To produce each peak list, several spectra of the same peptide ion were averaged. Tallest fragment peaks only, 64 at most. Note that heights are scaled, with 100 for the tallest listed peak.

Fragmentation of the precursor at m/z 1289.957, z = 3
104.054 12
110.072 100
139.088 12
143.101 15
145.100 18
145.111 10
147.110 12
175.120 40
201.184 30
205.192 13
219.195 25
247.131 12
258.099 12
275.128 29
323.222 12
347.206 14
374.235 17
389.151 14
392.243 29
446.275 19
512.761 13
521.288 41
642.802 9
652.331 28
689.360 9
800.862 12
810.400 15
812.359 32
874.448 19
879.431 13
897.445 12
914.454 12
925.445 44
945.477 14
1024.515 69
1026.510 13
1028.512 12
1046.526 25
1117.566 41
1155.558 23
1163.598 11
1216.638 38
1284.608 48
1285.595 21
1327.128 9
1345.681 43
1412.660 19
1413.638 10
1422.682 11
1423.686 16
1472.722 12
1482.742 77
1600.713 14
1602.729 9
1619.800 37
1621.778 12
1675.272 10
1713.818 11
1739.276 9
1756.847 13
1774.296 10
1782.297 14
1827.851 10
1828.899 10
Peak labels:
175.120 → y1 +R
347.206 → y3 +AT
446.275 → y4 +V
689.360 → y6 +NE
874.448 → y8 +GQ
945.477 → y9 +A
1046.526 → y10 +T
1117.566 → y11 +A
1216.638 → y12 +V
1345.681 → y13 +E
1482.742 → y14 +H
1619.800 → y15 +H
810.400 → y15 2+
1756.847 → y16 +H
914.454 → y17 2+ +A
1028.512 → y19 2+ +VE
1422.682 → y26 2+
392.243 → b1 +(+304.21)-S
521.288 → b2 +E
652.331 → b3 +M
812.359 → b4 +C(+57.02)
925.445 → b5 +L
1024.515 → b6 +V
1155.558 → b7 +M
1284.608 → b8 +E
1412.660 → b9 +Q
1600.713 → b11 +MG
1713.818 → b12 +L
897.445 → a5
247.131 → int(HH-CO)
275.128 → int(HH)
389.151 → int(MEQ)
104.054 → Imm-M
110.072 → Imm-H
1285.595 → b8 isotope
Best hit: (+304.21)-SEMC(+57.02)LVMEQMGLVVEAHHHEVATAGQNEVATR
Posterior probability: 99%
Competing matches: none found
Mods: an iTRAQ 8-plex tag on the N-terminus and carbamidomethylation on C4 | Molecular formula: C154[13C]7H263N48[15N]O53S4 | Theoretical neutral mass: 3866.8479 Da | Explained intensity: 73% | Order not shown by the fragments: M10-G11, V14-E15, G25-Q26, N27-E28, A30-T31

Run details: Organism(s): Escherichia coli. Fragmentation mode: HCD.